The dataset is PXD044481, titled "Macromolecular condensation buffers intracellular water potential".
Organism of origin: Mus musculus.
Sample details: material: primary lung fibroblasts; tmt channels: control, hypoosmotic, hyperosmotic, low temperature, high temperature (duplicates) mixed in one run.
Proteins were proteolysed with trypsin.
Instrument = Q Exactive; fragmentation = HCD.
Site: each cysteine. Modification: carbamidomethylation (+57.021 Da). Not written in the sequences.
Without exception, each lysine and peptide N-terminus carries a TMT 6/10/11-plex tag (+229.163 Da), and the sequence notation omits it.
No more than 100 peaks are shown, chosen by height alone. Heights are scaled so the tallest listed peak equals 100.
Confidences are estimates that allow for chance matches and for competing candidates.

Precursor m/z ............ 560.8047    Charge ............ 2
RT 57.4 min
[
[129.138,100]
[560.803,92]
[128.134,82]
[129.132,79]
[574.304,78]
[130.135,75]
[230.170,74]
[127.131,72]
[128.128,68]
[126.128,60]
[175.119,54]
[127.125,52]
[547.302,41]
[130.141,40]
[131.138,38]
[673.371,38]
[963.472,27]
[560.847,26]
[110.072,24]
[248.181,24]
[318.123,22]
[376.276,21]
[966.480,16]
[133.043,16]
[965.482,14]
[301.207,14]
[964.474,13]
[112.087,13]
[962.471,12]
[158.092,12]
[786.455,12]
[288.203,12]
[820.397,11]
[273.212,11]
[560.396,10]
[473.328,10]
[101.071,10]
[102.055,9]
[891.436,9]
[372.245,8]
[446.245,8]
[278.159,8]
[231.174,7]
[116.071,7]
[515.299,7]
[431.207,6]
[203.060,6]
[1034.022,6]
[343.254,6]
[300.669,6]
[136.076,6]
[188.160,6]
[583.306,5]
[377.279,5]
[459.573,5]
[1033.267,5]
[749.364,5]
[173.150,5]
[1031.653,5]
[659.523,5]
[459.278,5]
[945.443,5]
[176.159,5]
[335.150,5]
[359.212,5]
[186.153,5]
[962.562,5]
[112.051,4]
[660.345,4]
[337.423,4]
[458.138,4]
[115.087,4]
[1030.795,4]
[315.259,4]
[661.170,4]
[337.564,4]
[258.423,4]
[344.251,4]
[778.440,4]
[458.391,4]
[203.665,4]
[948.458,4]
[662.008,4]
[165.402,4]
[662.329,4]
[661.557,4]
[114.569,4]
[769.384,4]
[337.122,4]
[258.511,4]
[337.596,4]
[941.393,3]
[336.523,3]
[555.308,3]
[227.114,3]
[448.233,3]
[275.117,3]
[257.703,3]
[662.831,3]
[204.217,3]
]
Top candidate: AASDVLCR
Match probability: 99%
Chemical formula: C43[13C]4H82N13[15N]O15S | Error: +3.5 ppm | Backbone bonds with an ion: 7 of 7 | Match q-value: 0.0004 | Observed mass: 1119.595 Da
Assignments: 175.12 = y1 | 335.15 = y2 | 448.23 = y3 | 547.30 = y4 | 662.33 = y5 | 749.36 = y6 | 820.40 = y7 | 301.21 = b1 | 372.25 = b2 | 459.28 = b3 | 574.30 = b4 | 673.37 = b5 | 786.46 = b6 | 158.09 = y1-17 | 318.12 = y2-17 | 431.21 = y3-17 | 273.21 = a1 | 344.25 = a2 | 560.80 = precursor(2+) | 112.09 = imm R-17 | 133.04 = imm C(cam) | 230.17 = whole tag | 126.13 = reporter ion | 127.13 = reporter ion | 127.13 = reporter ion | 128.13 = reporter ion | 128.13 = reporter ion | 129.13 = reporter ion | 129.14 = reporter ion | 130.14 = reporter ion | 130.14 = reporter ion | 131.14 = reporter ion | 231.17 = whole tag M+1